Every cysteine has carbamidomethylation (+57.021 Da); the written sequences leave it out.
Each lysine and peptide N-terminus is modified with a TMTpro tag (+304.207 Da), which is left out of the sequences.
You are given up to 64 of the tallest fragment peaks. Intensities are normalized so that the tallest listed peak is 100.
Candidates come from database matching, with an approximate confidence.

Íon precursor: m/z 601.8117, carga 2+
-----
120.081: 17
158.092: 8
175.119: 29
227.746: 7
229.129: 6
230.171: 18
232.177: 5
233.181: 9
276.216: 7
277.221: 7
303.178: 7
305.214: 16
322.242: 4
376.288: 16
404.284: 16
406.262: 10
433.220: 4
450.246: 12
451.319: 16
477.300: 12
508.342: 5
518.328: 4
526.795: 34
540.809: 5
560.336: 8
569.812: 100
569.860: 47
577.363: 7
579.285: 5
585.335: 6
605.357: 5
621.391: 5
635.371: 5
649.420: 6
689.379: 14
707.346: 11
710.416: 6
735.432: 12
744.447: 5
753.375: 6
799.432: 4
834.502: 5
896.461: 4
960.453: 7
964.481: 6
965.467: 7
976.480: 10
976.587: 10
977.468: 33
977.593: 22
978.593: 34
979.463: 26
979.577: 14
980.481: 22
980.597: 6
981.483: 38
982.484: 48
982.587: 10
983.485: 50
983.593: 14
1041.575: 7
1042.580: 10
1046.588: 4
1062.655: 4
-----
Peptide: TAM(ox)EFQR [90%]
Mods: oxidation on M3
Precursor mass error: +0.2 ppm
Explained intensity: 27%
Cleavages seen: 6 of 6
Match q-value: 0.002
Taxon: Homo sapiens
Precursor neutral mass: 1201.609 Da
Order not shown by the fragments: none
Ions assigned:
-----
120.081: 17 [F immonium]
158.092: 8 [y(1)-NH3]
175.119: 29 [y(1)]
227.746: 7 [?]
229.129: 6 [?]
230.171: 18 [?]
232.177: 5 [?]
233.181: 9 [?]
276.216: 7 [?]
277.221: 7 [?]
303.178: 7 [y(2)]
305.214: 16 [tag ion]
322.242: 4 [?]
376.288: 16 [?]
404.284: 16 [?]
406.262: 10 [b(1)]
433.220: 4 [y(3)-NH3]
450.246: 12 [y(3)]
451.319: 16 [?]
477.300: 12 [b(2)]
508.342: 5 [?]
518.328: 4 [?]
526.795: 34 [?]
540.809: 5 [?]
560.336: 8 [b(3)-CH4SO]
569.812: 100 [precursor-CH4SO++]
569.860: 47 [?]
577.363: 7 [?]
579.285: 5 [y(4)]
585.335: 6 [?]
605.357: 5 [?]
621.391: 5 [?]
635.371: 5 [?]
649.420: 6 [?]
689.379: 14 [b(4)-CH4SO]
707.346: 11 [?]
710.416: 6 [?]
735.432: 12 [?]
744.447: 5 [?]
753.375: 6 [b(4)]
799.432: 4 [?]
834.502: 5 [?]
896.461: 4 [?]
960.453: 7 [?]
964.481: 6 [?]
965.467: 7 [?]
976.480: 10 [?]
976.587: 10 [?]
977.468: 33 [?]
977.593: 22 [?]
978.593: 34 [?]
979.463: 26 [?]
979.577: 14 [?]
980.481: 22 [?]
980.597: 6 [?]
981.483: 38 [?]
982.484: 48 [?]
982.587: 10 [?]
983.485: 50 [?]
983.593: 14 [?]
1041.575: 7 [?]
1042.580: 10 [?]
1046.588: 4 [?]
1062.655: 4 [?]
-----

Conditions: The sample was sourced from Homo sapiens. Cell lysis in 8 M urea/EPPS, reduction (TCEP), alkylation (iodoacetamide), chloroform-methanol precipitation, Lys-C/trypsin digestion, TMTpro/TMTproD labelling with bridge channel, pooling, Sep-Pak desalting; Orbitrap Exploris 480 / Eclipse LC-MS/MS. Experimental condition: material: cells. Enzyme used for proteolysis: trypsin. Fragmentation method: HCD.